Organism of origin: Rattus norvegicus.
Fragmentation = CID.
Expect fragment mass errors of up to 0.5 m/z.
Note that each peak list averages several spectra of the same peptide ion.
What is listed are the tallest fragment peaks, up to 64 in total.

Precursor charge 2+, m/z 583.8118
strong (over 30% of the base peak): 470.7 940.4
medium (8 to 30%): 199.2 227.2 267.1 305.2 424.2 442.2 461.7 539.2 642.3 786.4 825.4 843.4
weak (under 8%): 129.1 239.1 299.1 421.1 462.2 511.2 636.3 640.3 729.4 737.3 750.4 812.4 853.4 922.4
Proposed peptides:
  ILPGGSAEHTGK (99%)
PTMs: none | Elemental formula: C50H83N15O17 | Calculated monoisotopic mass: 1165.6091 Da | Share of listed intensity explained: 79% | Backbone bonds with an ion: 7 of 11 | Residues the ladder does not order: A7-E8, T10-K12
Assigned peaks:
y10++ 470.7
y10+ 940.4
y9+ 843.4
y4-H2O+ 424.2
y10-H2O++ 461.7
y9-H2O+ 825.4
y4+ 442.2
y8+ 786.4
b2+ 227.2
y3+ 305.2
y6+ 642.3
a2+ 199.2
y1-H2O+ 129.1
y7+ 729.4
y10-H2O+ 922.4